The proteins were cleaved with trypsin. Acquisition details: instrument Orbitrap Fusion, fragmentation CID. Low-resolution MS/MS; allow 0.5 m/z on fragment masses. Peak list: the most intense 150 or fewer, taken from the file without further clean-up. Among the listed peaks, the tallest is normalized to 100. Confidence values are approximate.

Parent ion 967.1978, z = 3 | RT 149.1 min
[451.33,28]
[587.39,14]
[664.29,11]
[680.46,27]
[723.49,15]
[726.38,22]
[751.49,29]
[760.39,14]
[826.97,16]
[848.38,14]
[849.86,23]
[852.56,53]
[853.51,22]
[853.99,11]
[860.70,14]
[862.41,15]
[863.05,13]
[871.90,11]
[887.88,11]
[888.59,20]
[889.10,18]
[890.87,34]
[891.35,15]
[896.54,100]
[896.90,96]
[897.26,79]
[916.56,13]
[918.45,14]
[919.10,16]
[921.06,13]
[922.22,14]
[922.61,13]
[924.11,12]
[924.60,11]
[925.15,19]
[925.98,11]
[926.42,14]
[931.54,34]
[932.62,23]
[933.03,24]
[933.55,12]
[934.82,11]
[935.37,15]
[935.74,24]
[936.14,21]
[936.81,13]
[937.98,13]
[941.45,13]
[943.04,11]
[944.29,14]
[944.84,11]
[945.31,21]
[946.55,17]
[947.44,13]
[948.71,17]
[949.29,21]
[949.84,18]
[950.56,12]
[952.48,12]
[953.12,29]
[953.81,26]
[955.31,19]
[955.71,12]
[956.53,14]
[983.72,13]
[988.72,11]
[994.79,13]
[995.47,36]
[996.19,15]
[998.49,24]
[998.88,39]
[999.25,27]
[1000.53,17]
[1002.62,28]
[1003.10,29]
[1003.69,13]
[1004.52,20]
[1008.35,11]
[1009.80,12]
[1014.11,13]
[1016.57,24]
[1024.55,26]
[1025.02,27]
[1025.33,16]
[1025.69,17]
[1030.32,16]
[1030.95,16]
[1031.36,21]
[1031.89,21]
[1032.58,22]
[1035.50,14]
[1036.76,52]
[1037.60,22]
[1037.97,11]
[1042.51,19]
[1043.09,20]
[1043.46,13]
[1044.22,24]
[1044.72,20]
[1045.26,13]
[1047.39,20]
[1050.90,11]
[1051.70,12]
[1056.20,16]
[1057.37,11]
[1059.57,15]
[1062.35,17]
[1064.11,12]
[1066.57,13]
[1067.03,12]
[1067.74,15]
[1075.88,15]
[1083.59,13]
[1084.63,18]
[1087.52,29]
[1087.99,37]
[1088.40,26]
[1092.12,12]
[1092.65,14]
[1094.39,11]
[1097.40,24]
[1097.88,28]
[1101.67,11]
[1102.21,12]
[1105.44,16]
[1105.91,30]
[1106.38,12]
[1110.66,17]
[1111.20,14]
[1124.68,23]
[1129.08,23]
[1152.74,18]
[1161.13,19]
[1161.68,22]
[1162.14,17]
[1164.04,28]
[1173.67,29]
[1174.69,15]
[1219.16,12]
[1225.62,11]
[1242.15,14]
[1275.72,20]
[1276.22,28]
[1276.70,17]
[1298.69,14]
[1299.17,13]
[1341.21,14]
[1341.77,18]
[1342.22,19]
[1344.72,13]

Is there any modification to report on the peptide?
Reportable modification: yes; an iTRAQ 8-plex tag on K24.

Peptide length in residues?
It contains 24 residues.

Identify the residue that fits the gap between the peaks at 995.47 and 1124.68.
It works out to 129.21, which fits glutamate (E) (residue mass 129.04).

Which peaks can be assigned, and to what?
y1 +K[+304.2054] = 451.33 | y3 +TQ = 680.46 | y4 +A = 751.49 | y5 +T = 852.56 | y7 +AI = 1036.76 | y8 +H = 1173.67 | y14²⁺ = 888.59 | y15²⁺ +E = 953.12 | y16²⁺ +V = 1002.62 | y18²⁺ +GI = 1087.99 | y21²⁺ +DNF = 1275.72 | y22³⁺ +H = 896.90 | b6 = 726.38 | b8 +GI = 896.54 | b9 +V = 995.47 | b10 +E = 1124.68 | b19²⁺ = 1024.55 | b21²⁺ +TA = 1110.66 | y19²⁺ or b22²⁺ = 1161.13 | y5 iso1 = 853.51 | y7 iso1 = 1037.60 | y8 iso1 = 1174.69

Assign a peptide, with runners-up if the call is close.
VIHDNFGIVEGLMTTVHAITATQK[+304.2054], 0.99

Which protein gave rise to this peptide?
Glyceraldehyde-3-phosphate dehydrogenase (Gapdh, P16858), residues 161 to 184; the same sequence is also encoded elsewhere (other genes: 2).